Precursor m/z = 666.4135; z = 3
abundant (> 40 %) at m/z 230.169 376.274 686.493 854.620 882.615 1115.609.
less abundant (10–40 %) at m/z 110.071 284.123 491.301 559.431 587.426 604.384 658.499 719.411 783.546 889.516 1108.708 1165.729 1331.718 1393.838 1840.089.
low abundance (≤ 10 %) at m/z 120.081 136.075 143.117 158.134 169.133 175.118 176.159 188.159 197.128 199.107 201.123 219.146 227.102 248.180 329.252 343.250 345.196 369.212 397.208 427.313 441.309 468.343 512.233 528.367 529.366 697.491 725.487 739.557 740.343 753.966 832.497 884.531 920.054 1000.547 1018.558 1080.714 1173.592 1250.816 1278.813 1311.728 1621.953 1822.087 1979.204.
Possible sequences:
  [+229.1629]-K[+229.1629]VPVPEGLDLDK[+229.1629] | 99%
Modified residues: a TMT 6/10/11-plex tag on the N-terminus, a TMT 6/10/11-plex tag on K1 and a TMT 6/10/11-plex tag on K12
Theoretical neutral mass: 1996.2177 Da
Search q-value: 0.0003
Measured neutral mass: 1996.219 Da
Annotation: 376.274 is y1+; 491.301 is y2+; 604.384 is y3+; 719.411 is y4+; 832.497 is y5+; 889.516 is y6+; 1018.558 is y7+; 1115.609 is y8+; 1311.728 is y10+; 587.426 is b1+; 686.493 is b2+; 783.546 is b3+; 882.615 is b4+; 1108.708 is b6+; 1165.729 is b7+; 1278.813 is b8+; 1393.838 is b9+; 753.966 is b10++; 1621.953 is b11+; 1000.547 is y7-H2O+; 559.431 is a1+; 658.499 is a2+; 854.620 is a4+; 1080.714 is a6+; 1250.816 is a8+; 169.133 is int. VP-CO; 197.128 is int. VP; 199.107 is int. PE-CO; 227.102 is int. PE; 284.123 is int. PEG; 397.208 is int. PEGL; 512.233 is int. PEGLD; 230.169 is intact tag

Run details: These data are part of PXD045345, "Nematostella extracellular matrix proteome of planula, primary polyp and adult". The sample was taken from Nematostella vectensis. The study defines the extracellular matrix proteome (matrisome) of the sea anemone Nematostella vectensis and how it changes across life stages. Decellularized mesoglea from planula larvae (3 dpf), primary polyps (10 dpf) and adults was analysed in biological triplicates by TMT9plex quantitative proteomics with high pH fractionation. Conditions of this sample: material: decellularized mesoglea (extracellular matrix). Digested with trypsin. Source instrument: Q Exactive.